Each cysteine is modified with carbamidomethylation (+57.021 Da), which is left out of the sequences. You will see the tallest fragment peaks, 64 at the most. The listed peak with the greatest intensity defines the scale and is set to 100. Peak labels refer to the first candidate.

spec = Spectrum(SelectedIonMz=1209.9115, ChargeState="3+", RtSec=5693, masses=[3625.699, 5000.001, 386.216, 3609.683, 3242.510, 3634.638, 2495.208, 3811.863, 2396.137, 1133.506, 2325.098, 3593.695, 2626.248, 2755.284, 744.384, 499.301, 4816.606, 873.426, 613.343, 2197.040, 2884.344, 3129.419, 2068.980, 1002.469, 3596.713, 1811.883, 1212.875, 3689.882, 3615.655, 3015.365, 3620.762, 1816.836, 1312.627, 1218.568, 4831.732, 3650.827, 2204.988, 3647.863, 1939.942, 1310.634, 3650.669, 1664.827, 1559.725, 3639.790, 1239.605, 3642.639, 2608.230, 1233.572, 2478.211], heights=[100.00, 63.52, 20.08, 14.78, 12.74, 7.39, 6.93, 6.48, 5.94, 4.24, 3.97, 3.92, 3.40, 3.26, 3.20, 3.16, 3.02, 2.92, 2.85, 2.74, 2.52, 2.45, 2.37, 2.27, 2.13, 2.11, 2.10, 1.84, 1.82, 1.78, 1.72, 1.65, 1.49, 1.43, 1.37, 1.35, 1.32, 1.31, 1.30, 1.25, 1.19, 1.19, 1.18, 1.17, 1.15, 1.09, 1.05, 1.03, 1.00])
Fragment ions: 386.216 (y3), 499.301 (y4), 613.343 (y5), 744.384 (y6), 873.426 (y7), 1002.469 (y8), 1133.506 (y9), 1239.605 (b12), 1310.634 (b13), 1559.725 (y13), 1664.827 (b17-H2O), 1811.883 (b18), 1816.836 (y16), 1939.942 (b20), 2068.980 (b21), 2197.040 (b22), 2204.988 (y20), 2325.098 (b23), 2396.137 (b24), 2495.208 (b25), 2608.230 (b26-H2O), 2626.248 (b26), 2755.284 (b27), 2884.344 (b28), 3015.365 (b29), 3129.419 (b30), 3242.510 (b31)
Putative IDs:
1. ADHPVYLSDLGAALTSAEGAEQQAVMEEMNIPNR - probable
Modifications: none
Chemical formula: C153H243N43O55S2
Matched intensity: 31%
Neutral mass: 3626.713 Da
Order taken from the database: A1-A12, T15-E18, G19-A20, P32-R34

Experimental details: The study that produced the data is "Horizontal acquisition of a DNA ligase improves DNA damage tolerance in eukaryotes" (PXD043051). Sampled organism(s): Adineta vaga. Sample details: material: whole animal soluble protein extract. Proteins were subjected to digestion with trypsin. Instrument | timsTOF Pro.